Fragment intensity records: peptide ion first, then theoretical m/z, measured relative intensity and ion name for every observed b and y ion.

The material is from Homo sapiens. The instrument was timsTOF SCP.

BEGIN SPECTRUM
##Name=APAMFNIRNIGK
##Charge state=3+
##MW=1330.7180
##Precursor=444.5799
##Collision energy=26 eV
mass       Relative   ion
204.134    37.77      y2
407.748    60.11      y7^2
431.261    45.75      y4
481.283    50.00      y8^2
508.261    22.88      b9^2
546.803    53.17      y9^2
582.321    100.00     y10^2
587.362    47.34      y5
630.848    27.12      y11^2
700.446    75.00      y6
814.489    29.25      y7
961.558    30.32      y8
1092.598   22.34      y9
END SPECTRUM

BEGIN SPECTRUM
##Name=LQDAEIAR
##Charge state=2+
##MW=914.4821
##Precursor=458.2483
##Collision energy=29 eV
mass       Relative   ion
242.150    10.78      b2
246.156    7.19       y2
357.177    25.17      b3
359.240    12.72      y3
428.214    11.89      b4
488.283    13.55      y4
557.257    4.06       b5
559.320    23.68      y5
674.347    100.00     y6
802.405    11.15      y7
END SPECTRUM

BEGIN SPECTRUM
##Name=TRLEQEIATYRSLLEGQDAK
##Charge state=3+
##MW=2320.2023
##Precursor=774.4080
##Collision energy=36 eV
mass       Relative   ion
518.257    56.05      y5
647.299    25.00      y6
681.362    44.70      b11^2
757.384    15.15      b6
760.384    44.70      y7
782.920    100.00     y14^2
873.468    62.11      y8
902.484    83.35      b15^2
930.994    43.95      b16^2
941.505    56.05      b8
1052.537   59.86      b18^2
1088.056   62.11      b19^2
END SPECTRUM